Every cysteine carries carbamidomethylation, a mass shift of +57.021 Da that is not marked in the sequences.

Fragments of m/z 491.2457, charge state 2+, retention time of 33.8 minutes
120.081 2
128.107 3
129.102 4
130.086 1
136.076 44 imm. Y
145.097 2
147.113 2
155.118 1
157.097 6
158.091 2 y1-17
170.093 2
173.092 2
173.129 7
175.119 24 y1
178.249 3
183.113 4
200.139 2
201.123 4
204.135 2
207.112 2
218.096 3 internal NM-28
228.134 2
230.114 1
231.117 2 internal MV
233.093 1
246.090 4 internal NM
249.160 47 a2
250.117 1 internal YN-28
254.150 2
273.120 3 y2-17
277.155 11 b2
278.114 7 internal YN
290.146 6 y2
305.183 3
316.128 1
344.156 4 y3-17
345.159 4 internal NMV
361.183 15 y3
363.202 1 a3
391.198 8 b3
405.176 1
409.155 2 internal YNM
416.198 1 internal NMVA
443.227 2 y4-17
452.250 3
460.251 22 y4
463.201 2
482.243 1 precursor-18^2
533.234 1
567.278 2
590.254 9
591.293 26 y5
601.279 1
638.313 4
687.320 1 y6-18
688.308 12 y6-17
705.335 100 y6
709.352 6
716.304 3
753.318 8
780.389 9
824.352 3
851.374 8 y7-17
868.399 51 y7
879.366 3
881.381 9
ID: IYNMVADR 0.99
Modifications: none | Explained intensity: 77% | Bonds covered: 7 of 7 | Observed mass: 980.477 Da
Likely co-fragmented peptide: VTAAADFTGK (2+), giving 147.113 is y1, 201.123 is b2, 204.135 is y2, 305.183 is y3, 452.250 is y4, 567.278 is y5, 638.313 is y6, 709.352 is y7, 780.389 is y8

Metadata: Biological source: Moorella thermoacetica ATCC 39073. Recorded for this sample: strain: ATCC 39073. Protein cleavage by trypsin. The fragmentation method was HCD, and the measurements were made on Orbitrap Fusion Lumos.